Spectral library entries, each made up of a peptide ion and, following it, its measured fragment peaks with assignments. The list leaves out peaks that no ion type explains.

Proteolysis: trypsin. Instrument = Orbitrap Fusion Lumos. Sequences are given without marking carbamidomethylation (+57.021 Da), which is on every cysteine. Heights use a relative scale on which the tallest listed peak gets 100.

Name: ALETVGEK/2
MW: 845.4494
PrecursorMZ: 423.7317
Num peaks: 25
102.055 3 immonium E
129.102 18 y1-H2O
130.086 8 y1-NH3
147.112 18 y1
157.133 100 a2
173.128 5 int. TV-CO
183.113 2 int. TV-H2O
185.128 24 b2
187.071 4 int. GE
201.123 4 int. TV
213.087 5 int. ET-H2O
215.138 6 int. LE-CO
231.096 6 int. ET
243.133 5 int. LE
258.144 17 y2-H2O
267.149 17 y5^2
276.157 4 y2
286.138 5 int. VGE
333.176 42 y3
379.207 3 y7-H2O^2
432.244 18 y4
533.292 30 y5
644.322 28 y6-H2O
662.333 72 y6
775.419 8 y7
Confidence: confident, 99%

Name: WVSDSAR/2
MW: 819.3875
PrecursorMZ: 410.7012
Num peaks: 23
112.086 1 immonium R-NH3
157.109 1 y1-H2O
158.093 6 y1-NH3
159.077 2 int. SA
159.091 47 immonium W
175.119 20 y1
203.066 3 int. SD
229.130 5 y2-NH3
246.156 4 y2
258.160 42 a2
286.153 3 b2
290.098 3 int. SDS
316.161 6 y3-NH3
333.187 52 y3
430.204 2 y4-H2O
431.188 2 y4-NH3
448.214 14 y4
517.236 4 y5-H2O
518.222 4 y5-NH3
535.246 100 y5
616.305 5 y6-H2O
617.294 2 y6-NH3
634.314 51 y6
Confidence: confident, 99%

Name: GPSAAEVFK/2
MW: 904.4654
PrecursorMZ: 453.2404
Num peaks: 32
120.081 8 immonium F
127.086 85 a2
129.102 16 y1-H2O
130.086 11 y1-NH3
131.081 7 int. SA-CO
141.066 3 int. SA-H2O
147.113 22 y1
155.081 34 b2
157.097 4 int. PS-CO
159.076 8 int. SA
185.092 5 int. PS
201.087 9 int. AE
212.103 7 int. SAA-H2O
224.102 11 b3-H2O
230.113 6 int. SAA
242.113 12 b3
272.124 8 int. AAE
276.170 7 y2-H2O
294.180 48 y2
295.139 4 b4-H2O
300.155 11 int. AEV
313.148 4 b4
359.156 27 int. SAAE
367.196 5 y7-H2O^2
393.248 24 y3
504.279 4 y4-H2O
522.290 13 y4
593.329 39 y5
664.365 35 y6
733.385 7 y7-H2O
751.397 100 y7
848.449 21 y8
Confidence: confident, 99%

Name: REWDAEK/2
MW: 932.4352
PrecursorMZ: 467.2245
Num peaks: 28
102.055 14 immonium E
112.086 1 immonium R-NH3
129.102 31 y1-H2O
130.086 29 y1-NH3
147.112 34 y1
173.091 1 int. AE-CO
201.086 2 int. AE
258.144 17 y2-H2O
269.124 3 b2-NH3
276.154 6 y2
286.150 4 b2
294.131 1 b4^2
347.192 15 y3
444.236 2 a3
462.218 2 y4
472.232 4 b3
569.244 1 b4-H2O
570.229 12 b4-NH3
587.256 100 b4
630.294 5 a5
641.268 5 b5-NH3
648.298 1 y5
658.293 44 b5
759.340 40 a6
769.324 1 b6-H2O
770.310 4 b6-NH3
787.335 44 b6
933.440 67 precursor
Confidence: confident, 99%

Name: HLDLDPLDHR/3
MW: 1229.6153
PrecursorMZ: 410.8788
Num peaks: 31
110.071 32 immonium H
112.087 1 immonium R-NH3
156.592 2 y2^2
157.108 1 y1-H2O
158.092 2 y1-NH3
175.119 20 y1
183.149 9 int. PL-CO
201.123 4 int. LD-CO
211.143 2 int. PL
223.155 18 a2
225.098 1 int. DH-CO
229.118 3 int. LD
251.149 28 b2
253.092 4 int. DH
294.167 5 y2-H2O
295.149 4 y2-NH3
312.177 100 y2
326.171 5 int. LDP
348.166 16 b3-H2O
366.176 28 b3
409.193 1 y3-H2O
427.204 22 y3
451.266 4 a4
457.229 1 int. LDLD
479.260 20 b4
522.280 2 y4-H2O
540.287 20 y4
576.278 7 b5-H2O
594.287 55 b5
619.332 3 y5-H2O
637.340 32 y5
Confidence: confident, 99%